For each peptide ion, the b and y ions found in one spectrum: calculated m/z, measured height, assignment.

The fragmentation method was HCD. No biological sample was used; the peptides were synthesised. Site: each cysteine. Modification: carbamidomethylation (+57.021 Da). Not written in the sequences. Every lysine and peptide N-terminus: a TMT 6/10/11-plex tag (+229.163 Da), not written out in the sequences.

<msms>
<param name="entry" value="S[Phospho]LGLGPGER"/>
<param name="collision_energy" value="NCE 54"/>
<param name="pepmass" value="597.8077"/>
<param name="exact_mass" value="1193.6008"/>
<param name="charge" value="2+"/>
<mz_values>175.119 304.162 361.183 397.169 458.236 510.253 515.257 567.274 628.341 680.358 685.363 798.447</mz_values>
<intensity_values>10000 500 300 900 1200 100 1100 600 300 100 600 200</intensity_values>
<label>"y1" "y2" "y3" "b1" "y4" "b2" "y5" "b3" "y6" "b4" "y7" "y8"</label>
</msms>

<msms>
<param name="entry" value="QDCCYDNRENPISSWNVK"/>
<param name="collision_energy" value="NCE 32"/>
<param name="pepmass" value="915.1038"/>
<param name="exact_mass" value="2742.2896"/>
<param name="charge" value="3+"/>
<mz_values>358.229 376.276 473.256 475.344 580.337 589.387 633.286 671.279 735.801 775.466 792.822 793.317 836.952 841.348 862.498 894.466 897.891 941.406 949.530 956.380 984.922 1056.013 1062.615 1071.407 1077.962 1134.984 1136.028 1159.667 1184.518 1193.541</mz_values>
<intensity_values>1700 3201 3000 1000 500 1500 400 500 700 800 1300 1500 10000 300 1100 400 1000 400 1700 400 300 200 300 3999 200 700 1700 800 300 700</intensity_values>
<label>"b1" "y1" "b2" "y2" "y8^2+" "y3" "b3" "b8^2+" "b9^2+" "y4" "b10^2+" "b4" "y12^2+" "b11^2+" "y5" "y13^2+" "b12^2+" "b13^2+" "y6" "b5" "b14^2+" "y15^2+" "y7" "b6" "b15^2+" "b16^2+" "y16^2+" "y8" "b17^2+" "y17^2+"</label>
</msms>

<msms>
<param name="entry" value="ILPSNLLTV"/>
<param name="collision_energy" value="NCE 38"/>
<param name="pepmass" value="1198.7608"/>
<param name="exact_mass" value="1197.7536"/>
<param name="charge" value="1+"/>
<mz_values>343.254 456.338 553.391 640.423 754.466 867.550 980.634</mz_values>
<intensity_values>10000 7002 200 600 2200 900 300</intensity_values>
<label>"b1" "b2" "b3" "b4" "b5" "b6" "b7"</label>
</msms>

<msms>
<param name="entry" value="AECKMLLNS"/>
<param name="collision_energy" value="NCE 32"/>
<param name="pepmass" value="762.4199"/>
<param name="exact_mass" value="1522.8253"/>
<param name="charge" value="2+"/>
<mz_values>220.093 301.207 333.177 430.250 474.273 539.793 590.281 596.335 652.877 709.899 934.559 947.538 1078.579 1094.590 1191.663 1223.633 1304.747</mz_values>
<intensity_values>300 1100 200 1200 1000 3501 300 9399 10000 8398 200 200 300 500 200 400 200</intensity_values>
<label>"y2" "b1" "y3" "b2" "b4^2+" "b5^2+" "b3" "b6^2+" "b7^2+" "b8^2+" "y6" "b4" "b5" "y7" "b6" "y8" "b7"</label>
</msms>

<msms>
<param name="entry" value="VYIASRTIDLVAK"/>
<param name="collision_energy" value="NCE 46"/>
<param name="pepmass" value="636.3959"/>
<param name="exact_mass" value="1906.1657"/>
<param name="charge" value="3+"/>
<mz_values>329.239 330.236 376.276 447.313 460.282 492.302 510.806 546.381 567.348 605.386 616.382 624.861 659.465 676.423 681.403 708.443 730.937 763.455 766.456 774.492 789.974 887.576 988.624 1248.715</mz_values>
<intensity_values>7002 700 8799 10000 1300 6499 500 3301 600 5498 500 5601 4099 4199 700 400 300 1400 500 1700 800 500 400 500</intensity_values>
<label>"b1" "y4^2+" "y1" "y2" "b6^2+" "b2" "b7^2+" "y3" "b8^2+" "b3" "y9^2+" "b9^2+" "y4" "b4" "b10^2+" "y11^2+" "b11^2+" "b5" "b12^2+" "y5" "y12^2+" "y6" "y7" "b9"</label>
</msms>

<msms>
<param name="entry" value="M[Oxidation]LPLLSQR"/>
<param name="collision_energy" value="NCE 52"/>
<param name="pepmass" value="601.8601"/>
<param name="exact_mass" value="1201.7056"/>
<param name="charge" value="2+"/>
<mz_values>175.119 303.178 377.206 390.210 490.290 503.294 616.378 700.427 713.430 826.515</mz_values>
<intensity_values>10000 1801 3000 1500 2400 1400 700 400 4299 1100</intensity_values>
<label>"y1" "y2" "b1" "y3" "b2" "y4" "y5" "b4" "y6" "y7"</label>
</msms>

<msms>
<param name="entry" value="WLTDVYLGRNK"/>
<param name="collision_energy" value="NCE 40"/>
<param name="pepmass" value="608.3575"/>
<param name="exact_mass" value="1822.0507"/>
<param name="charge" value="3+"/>
<mz_values>323.714 352.224 376.276 408.766 416.250 490.319 529.334 539.832 597.346 630.381 647.869 667.377 703.441 704.411 724.398 745.408 816.525 844.477 979.589 1007.540 1078.657 1120.624 1177.646 1193.684 1294.732 1407.816</mz_values>
<intensity_values>200 400 1899 400 3401 2900 1801 6201 400 1000 800 400 700 2000 100 10000 900 3401 1300 1500 800 300 400 700 1100 600</intensity_values>
<label>"y3^2+" "y4^2+" "y1" "y5^2+" "b1" "y2" "b2" "y7^2+" "y8^2+" "b3" "y9^2+" "b9^2+" "y4" "y10^2+" "b10^2+" "b4" "y5" "b5" "y6" "b6" "y7" "b7" "b8" "y8" "y9" "y10"</label>
</msms>